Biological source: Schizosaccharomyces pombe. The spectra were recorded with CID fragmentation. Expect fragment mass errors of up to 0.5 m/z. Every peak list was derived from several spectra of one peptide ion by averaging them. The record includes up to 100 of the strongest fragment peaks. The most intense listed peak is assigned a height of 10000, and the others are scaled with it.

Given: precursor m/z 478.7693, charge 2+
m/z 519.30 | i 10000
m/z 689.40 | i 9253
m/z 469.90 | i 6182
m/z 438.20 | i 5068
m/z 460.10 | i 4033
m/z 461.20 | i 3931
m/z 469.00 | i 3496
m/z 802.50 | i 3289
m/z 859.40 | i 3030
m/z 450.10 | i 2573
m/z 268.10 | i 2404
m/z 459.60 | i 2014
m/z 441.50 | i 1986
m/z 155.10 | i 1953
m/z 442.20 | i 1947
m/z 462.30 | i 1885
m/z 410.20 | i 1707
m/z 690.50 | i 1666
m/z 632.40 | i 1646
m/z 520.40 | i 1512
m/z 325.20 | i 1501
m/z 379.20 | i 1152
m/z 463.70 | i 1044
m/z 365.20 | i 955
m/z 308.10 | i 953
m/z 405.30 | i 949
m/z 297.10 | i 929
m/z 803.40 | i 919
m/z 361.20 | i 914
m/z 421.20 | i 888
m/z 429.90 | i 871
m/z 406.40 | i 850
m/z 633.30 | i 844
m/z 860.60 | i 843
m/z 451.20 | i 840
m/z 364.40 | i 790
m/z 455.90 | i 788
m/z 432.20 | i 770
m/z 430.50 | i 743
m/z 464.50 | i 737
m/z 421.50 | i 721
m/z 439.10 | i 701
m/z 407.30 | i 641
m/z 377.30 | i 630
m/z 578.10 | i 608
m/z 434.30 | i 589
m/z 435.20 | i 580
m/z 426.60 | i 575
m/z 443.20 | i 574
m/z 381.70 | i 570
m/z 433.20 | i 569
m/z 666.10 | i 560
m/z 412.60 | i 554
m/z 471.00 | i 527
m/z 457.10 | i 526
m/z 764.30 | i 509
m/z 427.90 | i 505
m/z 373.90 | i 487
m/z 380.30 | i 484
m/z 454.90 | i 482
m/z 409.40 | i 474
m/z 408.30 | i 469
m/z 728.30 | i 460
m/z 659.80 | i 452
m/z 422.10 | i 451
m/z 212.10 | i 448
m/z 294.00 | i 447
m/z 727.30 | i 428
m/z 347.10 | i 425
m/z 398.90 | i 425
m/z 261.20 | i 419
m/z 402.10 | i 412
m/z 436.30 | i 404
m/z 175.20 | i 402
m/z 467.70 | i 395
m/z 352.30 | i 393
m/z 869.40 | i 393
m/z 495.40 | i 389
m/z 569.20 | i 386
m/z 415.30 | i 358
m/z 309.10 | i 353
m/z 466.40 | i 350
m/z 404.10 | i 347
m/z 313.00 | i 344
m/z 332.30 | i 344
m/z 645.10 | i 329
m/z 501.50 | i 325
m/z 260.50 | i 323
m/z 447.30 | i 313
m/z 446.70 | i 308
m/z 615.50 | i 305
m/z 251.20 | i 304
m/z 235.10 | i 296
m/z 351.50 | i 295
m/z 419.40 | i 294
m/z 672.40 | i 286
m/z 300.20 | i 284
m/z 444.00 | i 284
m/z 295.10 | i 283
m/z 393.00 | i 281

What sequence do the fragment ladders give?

Neutral precursor mass: 955.524 Da, from m/z 478.7693 at charge 2+.

y-ion ladder, read starting at the C-terminus, from H2O plus a proton (19.018):
y1 175.20: +156.18 = R
y2 361.20: +186.00 = W
y3 462.30: +101.10 = T
y4 519.30: +57.00 = G
y5 632.40: +113.10 = L/I
y6 689.40: +57.00 = G
y7 802.50: +113.10 = L/I
y8 859.40: +56.90 = G
From the last y ion to the intact peptide (MH+): 97.13 = P

b ladder, starting at 1.007 for a proton, read from the N-terminus:
b2 155.10: +154.09 = a mass that would fit G + P
b3 268.10: +113.00 = L/I
b4 325.20: +57.10 = G
b5 438.20: +113.00 = L/I
b6 495.40: +57.20 = G
MH+ - H2O - last b ion: 443.12 = unidentified residues

Matched peptide: PGLGLGTWR. Calculated mass: 955.524 Da. These steps cannot tell L from I.

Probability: 99%
Peak labels:
mz,ion
175.20,y1
361.20,y2
462.30,y3
519.30,y4
632.40,y5
689.40,y6
802.50,y7
859.40,y8
155.10,b2
268.10,b3
325.20,b4
438.20,b5
495.40,b6
672.40,y6-NH3
469.90,parent-H2O++
439.10,b5 M+1
520.40,y4 M+1
633.30,y5 M+1
690.50,y6 M+1
803.40,y7 M+1
860.60,y8 M+1